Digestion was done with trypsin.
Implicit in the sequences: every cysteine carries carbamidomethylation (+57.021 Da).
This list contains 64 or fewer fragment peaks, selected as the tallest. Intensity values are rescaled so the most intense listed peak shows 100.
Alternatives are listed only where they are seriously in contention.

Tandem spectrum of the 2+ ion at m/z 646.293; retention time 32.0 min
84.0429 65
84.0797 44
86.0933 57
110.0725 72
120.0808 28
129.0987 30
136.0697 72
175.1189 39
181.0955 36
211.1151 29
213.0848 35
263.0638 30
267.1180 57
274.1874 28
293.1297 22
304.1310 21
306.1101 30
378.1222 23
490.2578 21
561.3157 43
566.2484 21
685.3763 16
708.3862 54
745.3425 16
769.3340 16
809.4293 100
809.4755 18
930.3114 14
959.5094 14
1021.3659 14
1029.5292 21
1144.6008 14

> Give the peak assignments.
84.04 immonium E-H2O | 120.08 immonium F | 175.12 y1+ | 263.06 b2+ | 274.19 y2+ | 490.26 y4+ | 561.32 y5+ | 708.39 y6+ | 809.43 y7+ | 1029.53 y9+

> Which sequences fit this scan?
{"M(ox)DGYTFASEVR": "very strong, 99%"}

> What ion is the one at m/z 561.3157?
m/z 561.3157 is due to y5+, that is, the last 5 residues (ASEVR), charge 1+.

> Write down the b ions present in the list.
b2.

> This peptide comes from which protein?
Sensor histidine kinase CheAY (cheAY, O25153, Helicobacter pylori), residues 735 to 745.

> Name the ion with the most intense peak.
m/z 809.4293 = y7+; the last 7 residues (TFASEVR), charge 1+.